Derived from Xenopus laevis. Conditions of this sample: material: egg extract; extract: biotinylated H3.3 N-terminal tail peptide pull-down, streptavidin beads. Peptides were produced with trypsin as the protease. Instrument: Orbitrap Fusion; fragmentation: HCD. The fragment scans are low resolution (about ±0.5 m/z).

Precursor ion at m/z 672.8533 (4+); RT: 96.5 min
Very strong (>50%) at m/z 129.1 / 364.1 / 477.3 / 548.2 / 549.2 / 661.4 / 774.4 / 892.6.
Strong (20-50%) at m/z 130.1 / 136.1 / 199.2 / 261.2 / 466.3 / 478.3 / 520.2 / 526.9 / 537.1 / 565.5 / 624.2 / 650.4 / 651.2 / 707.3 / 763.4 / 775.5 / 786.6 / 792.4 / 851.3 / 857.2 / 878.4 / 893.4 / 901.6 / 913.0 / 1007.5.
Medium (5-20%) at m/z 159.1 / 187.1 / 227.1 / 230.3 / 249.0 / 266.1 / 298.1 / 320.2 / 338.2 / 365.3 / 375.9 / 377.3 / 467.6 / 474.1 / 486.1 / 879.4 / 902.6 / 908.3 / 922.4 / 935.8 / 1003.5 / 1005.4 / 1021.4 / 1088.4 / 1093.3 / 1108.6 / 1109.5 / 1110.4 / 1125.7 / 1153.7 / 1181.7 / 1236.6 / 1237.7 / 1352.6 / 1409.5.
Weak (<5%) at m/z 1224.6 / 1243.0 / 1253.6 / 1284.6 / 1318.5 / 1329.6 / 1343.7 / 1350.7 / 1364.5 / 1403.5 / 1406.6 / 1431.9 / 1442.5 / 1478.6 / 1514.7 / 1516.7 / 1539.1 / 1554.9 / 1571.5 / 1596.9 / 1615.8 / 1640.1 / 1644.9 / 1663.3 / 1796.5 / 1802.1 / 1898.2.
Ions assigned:
mz,ion
129.1,y1-H2O
136.1,Y immonium
187.1,y2-NH3
261.2,y3
320.2,b3-H2O
338.2,b3
364.1,y4
365.3,y4 isotope
466.3,b4
477.3,y5
478.3,y5 isotope
520.2,b5-NH3
537.1,b5
548.2,y6
650.4,b6
651.2,b6 isotope
661.4,y7
763.4,b7
774.4,y8
775.5,y8 isotope
786.6,b14²⁺
851.3,b15²⁺
878.4,b8
892.6,b16-H2O²⁺
901.6,b16²⁺
1007.5,b9
1108.6,b10
1109.5,b10 isotope
1236.6,b11
1243.0,b23²⁺
Candidates, best first:
- SLHQAILDETKGDYETILIALCGGK (99%)
Elemental formula: C118H194N30O39S
Theoretical neutral mass: 2687.3840 Da
Mass error: +0.0 ppm
Intensity explained: 57%
Cleavages seen: 19 of 24
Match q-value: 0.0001
Order not fixed by the main ion series: S1-H3, G12-Y14, G24-K25